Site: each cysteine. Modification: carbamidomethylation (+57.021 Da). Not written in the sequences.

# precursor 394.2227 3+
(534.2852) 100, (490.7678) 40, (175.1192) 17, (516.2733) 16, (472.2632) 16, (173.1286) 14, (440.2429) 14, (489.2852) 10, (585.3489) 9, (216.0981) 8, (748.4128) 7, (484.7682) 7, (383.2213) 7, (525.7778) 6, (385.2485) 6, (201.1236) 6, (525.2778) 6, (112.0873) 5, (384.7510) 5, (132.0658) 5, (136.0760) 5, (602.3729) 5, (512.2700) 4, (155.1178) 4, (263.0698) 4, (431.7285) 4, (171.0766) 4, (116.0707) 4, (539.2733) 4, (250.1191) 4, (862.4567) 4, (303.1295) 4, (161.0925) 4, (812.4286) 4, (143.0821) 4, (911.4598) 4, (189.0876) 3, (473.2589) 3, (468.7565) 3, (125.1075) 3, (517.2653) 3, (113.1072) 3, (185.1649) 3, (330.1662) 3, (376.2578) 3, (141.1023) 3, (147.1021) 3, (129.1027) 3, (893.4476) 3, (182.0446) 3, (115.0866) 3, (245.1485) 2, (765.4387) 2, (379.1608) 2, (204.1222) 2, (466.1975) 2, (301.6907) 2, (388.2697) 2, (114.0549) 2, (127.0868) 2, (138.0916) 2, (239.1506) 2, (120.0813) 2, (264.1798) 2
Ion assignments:
112.0873  R-17 immonium
136.0760  Y immonium
161.0925  ST-28 internal
171.0766  ST-18 internal
173.1286  a2
175.1192  y1
189.0876  ST internal
201.1236  b2
216.0981  TN internal
245.1485  y4^2
301.6907  y5^2
303.1295  STN internal
379.1608  TNY internal
383.2213  y6^2
431.7285  y7-17^2
440.2429  y7^2
466.1975  STNY internal
472.2632  y4-17
489.2852  y4
490.7678  y8^2
525.2778  y9-18^2
525.7778  y9-18^2 isotope
534.2852  y9^2
585.3489  y5-17
602.3729  y5
748.4128  y6-17
765.4387  y6
862.4567  y7-17
First choice: LSTNYLGTRR
Posterior probability: 0.90
Modifications: none | Error: +8.7 ppm | Explained intensity: 70% | Cleavages seen: 7 of 9 | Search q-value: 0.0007 | From protein: LETM1 domain-containing protein 1 (LETMD1, Q6P1Q0) | Position in protein: 351-360 | Taxon: Homo sapiens | Observed mass: 1179.646 Da | Residues the ladder does not order: G7-R9

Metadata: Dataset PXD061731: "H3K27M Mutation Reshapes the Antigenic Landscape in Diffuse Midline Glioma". Source species: Homo sapiens. Experimental condition: strain: BT245; material: cells; genotype: H3K27M knockout (mutant H3F3A allele disrupted); health: diffuse midline glioma, H3K27-altered; treatment: untreated; medium: tumour stem medium; extract: HLA class I immunoprecipitation (W6/32). Data were acquired on peptides that had not been treated with a protease. Instrument and fragmentation method: Orbitrap Exploris 480, HCD.